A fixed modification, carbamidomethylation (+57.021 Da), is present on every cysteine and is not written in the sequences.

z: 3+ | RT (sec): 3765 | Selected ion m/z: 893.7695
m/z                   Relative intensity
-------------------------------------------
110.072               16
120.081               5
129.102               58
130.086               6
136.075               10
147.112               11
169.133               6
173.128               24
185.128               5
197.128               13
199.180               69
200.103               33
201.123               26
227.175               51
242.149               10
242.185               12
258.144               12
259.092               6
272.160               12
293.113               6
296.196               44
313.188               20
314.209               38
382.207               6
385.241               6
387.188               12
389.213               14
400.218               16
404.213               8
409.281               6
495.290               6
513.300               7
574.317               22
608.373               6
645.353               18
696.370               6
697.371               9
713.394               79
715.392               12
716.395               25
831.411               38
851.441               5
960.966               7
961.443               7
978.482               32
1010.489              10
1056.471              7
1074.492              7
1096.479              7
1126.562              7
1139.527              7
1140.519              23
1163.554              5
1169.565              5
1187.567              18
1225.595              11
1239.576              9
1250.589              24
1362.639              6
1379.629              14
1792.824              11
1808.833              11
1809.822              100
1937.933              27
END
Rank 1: IKDMNAQADSLIESGQFDAAGIQEK
Estimated confidence: almost certain, 99%
Modifications: none; Explained intensity: 35%; Cleavages seen: 13 of 24; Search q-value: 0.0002; Species: Apis mellifera; Order taken from the database: I1-K2, D3-S10, G15-Q16, G21-I22, Q23-E24
Peaks accounted for: 147.112 y1+ +K | 404.213 y3+ +QE | 574.317 y5+ +GI | 645.353 y6+ +A | 716.395 y7+ +A | 831.411 y8+ +D | 978.482 y9+ +F | 1163.554 y11+ +GQ | 1250.589 y12+ +S | 1379.629 y13+ +E | 242.185 b2+ +IK | 1074.492 b10+ | 1187.567 b11+ +L | 129.102 y1-H2O+ | 130.086 y1-NH3+ | 258.144 y2-H2O+ | 387.188 y3-NH3+ | 1056.471 b10-H2O+ | 1169.565 b11-H2O+ | 200.103 int(AAG) | 242.149 int(AGI) | 313.188 int(AAGI) | 120.081 imm F

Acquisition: The sample under study is from Apis mellifera. Digest: trypsin. Acquisition was done on Q Exactive.